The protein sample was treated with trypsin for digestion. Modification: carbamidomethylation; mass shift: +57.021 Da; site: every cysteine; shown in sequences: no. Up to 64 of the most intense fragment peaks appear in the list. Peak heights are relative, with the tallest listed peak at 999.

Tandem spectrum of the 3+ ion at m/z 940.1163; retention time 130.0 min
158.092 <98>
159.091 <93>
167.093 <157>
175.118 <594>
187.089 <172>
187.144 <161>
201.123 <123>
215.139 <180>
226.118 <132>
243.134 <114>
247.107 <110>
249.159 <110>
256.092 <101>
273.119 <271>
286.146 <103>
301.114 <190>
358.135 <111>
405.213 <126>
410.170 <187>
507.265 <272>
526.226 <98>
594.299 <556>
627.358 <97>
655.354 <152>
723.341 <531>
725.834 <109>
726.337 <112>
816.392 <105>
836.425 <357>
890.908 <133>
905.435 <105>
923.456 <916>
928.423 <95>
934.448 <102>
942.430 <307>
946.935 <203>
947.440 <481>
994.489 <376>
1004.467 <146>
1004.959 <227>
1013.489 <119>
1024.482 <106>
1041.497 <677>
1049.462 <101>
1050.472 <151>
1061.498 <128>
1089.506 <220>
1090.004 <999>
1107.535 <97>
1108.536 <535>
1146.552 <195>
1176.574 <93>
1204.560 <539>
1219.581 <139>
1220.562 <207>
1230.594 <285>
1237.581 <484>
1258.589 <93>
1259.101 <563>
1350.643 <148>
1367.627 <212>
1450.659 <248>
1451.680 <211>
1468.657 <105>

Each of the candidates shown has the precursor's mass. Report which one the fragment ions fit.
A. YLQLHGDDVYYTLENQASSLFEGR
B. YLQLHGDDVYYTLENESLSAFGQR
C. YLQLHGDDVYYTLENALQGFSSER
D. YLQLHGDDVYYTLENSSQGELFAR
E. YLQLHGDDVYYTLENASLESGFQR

Candidate E: YLQLHGDDVYYTLENASLESGFQR. Series b and y, matched ions: 12 for A, 14 for B, 13 for C, 12 for D and 16 for E.

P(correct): 0.99
Identified fragments: 175.118 (y1); 507.265 (y4); 594.299 (y5); 723.341 (y6); 836.425 (y7); 923.456 (y8); 994.489 (y9); 1108.536 (y10); 1237.581 (y11); 405.213 (b3); 655.354 (b5); 942.430 (b8); 1041.497 (b9); 1204.560 (b10); 1367.627 (b11); 1258.589 (b22++); 158.092 (y1-NH3); 1220.562 (y11-NH3); 1450.659 (b12-H2O); 725.834 (b12-H2O++); 249.159 (a2); 627.358 (a5); 187.144 (internal TL-CO); 201.123 (internal SL); 215.139 (internal TL); 243.134 (internal LE); 273.119 (internal NAS); 726.337 (b12-H2O++ isotope)